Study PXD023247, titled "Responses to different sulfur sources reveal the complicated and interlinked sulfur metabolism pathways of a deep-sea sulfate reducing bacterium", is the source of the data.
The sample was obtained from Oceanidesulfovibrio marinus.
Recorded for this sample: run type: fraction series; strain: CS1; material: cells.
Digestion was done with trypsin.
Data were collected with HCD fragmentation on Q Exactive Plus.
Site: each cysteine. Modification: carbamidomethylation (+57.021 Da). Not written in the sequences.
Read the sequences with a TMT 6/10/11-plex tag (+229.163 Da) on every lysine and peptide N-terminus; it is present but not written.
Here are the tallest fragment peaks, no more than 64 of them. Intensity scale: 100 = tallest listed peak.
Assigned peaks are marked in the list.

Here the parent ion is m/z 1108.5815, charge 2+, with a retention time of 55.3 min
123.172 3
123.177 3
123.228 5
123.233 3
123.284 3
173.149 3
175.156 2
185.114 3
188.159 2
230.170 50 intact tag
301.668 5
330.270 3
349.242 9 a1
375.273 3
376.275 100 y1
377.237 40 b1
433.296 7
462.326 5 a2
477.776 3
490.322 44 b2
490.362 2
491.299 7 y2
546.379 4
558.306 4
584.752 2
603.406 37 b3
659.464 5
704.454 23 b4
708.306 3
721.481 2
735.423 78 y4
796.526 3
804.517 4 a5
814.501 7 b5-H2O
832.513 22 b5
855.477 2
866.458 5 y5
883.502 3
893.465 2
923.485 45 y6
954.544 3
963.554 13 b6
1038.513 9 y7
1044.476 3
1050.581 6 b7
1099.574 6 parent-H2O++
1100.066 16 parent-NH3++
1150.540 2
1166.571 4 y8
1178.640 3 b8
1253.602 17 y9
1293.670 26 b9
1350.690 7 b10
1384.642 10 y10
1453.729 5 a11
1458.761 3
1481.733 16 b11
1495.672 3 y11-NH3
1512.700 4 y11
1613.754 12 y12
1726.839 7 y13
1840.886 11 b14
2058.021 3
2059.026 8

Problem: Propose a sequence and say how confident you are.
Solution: FILTQMSQDGMPFDK [0.99]

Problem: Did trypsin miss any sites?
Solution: Missed sites: 0.

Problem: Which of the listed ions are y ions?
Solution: y1, y2, y4, y5, y6, y7, y8, y9, y10, y11, y12 and y13.

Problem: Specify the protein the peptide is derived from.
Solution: Homoserine dehydrogenase (E8L03_09420, A0ABX6NFR6), residues 198 to 212; the same sequence is also encoded elsewhere (other genes: 1).